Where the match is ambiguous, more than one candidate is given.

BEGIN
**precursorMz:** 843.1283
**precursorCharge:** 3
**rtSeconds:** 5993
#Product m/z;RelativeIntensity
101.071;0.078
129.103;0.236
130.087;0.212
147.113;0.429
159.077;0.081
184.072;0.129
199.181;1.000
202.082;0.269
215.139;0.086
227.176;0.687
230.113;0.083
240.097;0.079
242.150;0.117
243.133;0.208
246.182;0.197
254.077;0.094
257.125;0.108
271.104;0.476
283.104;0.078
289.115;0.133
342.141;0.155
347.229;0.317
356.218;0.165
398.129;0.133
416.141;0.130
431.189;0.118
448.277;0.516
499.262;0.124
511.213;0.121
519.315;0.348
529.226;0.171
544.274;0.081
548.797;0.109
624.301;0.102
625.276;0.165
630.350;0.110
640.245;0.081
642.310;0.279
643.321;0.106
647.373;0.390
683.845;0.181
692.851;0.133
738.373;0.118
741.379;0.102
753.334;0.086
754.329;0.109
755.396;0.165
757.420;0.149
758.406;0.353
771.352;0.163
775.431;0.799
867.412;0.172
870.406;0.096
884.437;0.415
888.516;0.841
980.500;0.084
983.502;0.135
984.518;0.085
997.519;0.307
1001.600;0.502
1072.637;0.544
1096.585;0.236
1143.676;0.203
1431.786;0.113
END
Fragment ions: 101.071 = imm Q | 129.103 = y1-18 | 130.087 = y1-17 | 147.113 = y1 | 159.077 = internal-SA | 184.072 = internal-SN-18 | 199.181 = a2 | 202.082 = internal-SN | 215.139 = internal-LE-28 | 227.176 = b2 | 230.113 = internal-SAA | 242.150 = internal-IQ | 243.133 = internal-LE | 246.182 = y2 | 257.125 = internal-QQ | 271.104 = internal-SNS-18 | 289.115 = internal-SNS | 347.229 = y3 | 356.218 = b3 | 416.141 = internal-EGND | 448.277 = y4 | 519.315 = y5 | 624.301 = b6-18 | 630.350 = y6-17 | 642.310 = b6 | 647.373 = y6 | 738.373 = b7-17 | 755.396 = b7 | 757.420 = y7-18 | 758.406 = y7-17 | 775.431 = y7 | 867.412 = b8-17 | 884.437 = b8 | 888.516 = y8 | 980.500 = b9-17 | 997.519 = b9 | 1001.600 = y9 | 1072.637 = y10 | 1096.585 = b10 | 1143.676 = y11 | 1431.786 = y14
Proposed peptide: ILEGNDIELVSNSAALIQQATTVK (confidence 99%)
Mods: none
Monoisotopic mass: 2526.3541 Da
From protein: Large ribosomal subunit protein uL6 (RPL9, P32969)
Location: 145-168
Organism: Homo sapiens
Neutral mass: 2526.363 Da
Order not fixed by the main ion series: G4-D6, S11-S13

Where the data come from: Organism(s): Homo sapiens. Experimental condition: material: colon tissue; method: LC-MS/MS, Q Exactive HF. MS/MS fragmentation: HCD.